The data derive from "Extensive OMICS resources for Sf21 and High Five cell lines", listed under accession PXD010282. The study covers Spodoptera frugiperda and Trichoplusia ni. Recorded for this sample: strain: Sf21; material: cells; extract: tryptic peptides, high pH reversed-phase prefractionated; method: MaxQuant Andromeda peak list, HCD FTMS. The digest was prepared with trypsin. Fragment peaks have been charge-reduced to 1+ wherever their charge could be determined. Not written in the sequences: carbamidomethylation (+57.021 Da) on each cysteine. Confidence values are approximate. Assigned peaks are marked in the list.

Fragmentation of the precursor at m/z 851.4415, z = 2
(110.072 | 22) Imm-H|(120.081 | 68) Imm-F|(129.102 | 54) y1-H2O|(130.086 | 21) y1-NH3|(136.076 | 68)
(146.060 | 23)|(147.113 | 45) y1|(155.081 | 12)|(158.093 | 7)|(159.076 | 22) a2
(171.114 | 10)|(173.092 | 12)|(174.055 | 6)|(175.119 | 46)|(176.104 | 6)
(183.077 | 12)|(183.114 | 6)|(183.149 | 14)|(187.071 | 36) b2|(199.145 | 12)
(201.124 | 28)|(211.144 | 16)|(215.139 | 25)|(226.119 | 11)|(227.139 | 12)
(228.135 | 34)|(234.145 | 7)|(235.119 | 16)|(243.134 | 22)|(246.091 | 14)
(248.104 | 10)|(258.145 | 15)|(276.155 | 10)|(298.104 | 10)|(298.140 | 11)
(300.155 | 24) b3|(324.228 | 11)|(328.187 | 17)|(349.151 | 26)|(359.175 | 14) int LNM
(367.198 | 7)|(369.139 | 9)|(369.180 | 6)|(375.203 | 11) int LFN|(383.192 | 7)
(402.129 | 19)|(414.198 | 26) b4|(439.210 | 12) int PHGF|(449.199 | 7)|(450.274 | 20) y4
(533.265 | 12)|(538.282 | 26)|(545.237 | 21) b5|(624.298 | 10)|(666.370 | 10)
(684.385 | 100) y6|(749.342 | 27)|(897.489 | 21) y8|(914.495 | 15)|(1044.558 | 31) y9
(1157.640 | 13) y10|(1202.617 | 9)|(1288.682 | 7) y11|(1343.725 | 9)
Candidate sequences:
1. DALNMLFNVPHGFVK (0.99)
PTMs: none; Molecular formula: C79H120N20O20S; Calculated monoisotopic mass: 1700.8708 Da; Error: -1.4 ppm; Share of listed intensity explained: 45%; Measured neutral mass: 1700.868 Da; Residues whose order the peaks leave open: D1-A2, N8-V9, P10-H11, G12-V14